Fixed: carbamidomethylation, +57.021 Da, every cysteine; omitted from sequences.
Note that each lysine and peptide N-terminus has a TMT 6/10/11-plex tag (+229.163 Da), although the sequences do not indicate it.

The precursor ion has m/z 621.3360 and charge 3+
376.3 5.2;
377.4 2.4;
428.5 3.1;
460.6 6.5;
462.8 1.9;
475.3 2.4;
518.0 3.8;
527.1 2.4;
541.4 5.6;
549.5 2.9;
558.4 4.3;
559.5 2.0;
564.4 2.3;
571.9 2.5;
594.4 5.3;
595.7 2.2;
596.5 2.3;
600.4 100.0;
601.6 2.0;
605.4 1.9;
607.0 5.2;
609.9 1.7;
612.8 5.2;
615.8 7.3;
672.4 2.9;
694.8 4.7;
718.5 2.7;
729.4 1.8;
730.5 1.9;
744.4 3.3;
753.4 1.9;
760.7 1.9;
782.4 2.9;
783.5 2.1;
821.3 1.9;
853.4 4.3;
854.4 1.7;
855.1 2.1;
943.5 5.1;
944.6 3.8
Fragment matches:
ion	m/z
y_1	376.3
y_2	475.3
b_4	672.4
b_5	729.4
y_4	782.4
b_7	943.5
b_7 M+1	944.6
Plausible peptides:
  ILSEGVDHCM[Oxidation]VK 0.99
PTMs: oxidation on M10
Chemical formula: C74[13C]8H138N18[15N]2O24S2
Explained intensity: 11%
Backbone bonds with an ion: 6 of 11
Protein match: E3 ubiquitin-protein ligase MYCBP2 (MYCBP2, O75592)
Position in protein: 1508-1519
Taxon: Homo sapiens
Precursor neutral mass: 1860.986 Da
Residues whose order the peaks leave open: I1-E4, V6-D7, C9-M10

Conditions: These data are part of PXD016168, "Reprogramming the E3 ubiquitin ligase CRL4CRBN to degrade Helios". The specimen is from Homo sapiens. Peptides were generated by digestion with trypsin. Measured on Orbitrap Fusion Lumos (CID). MS2 resolution: low (0.5 m/z tolerance).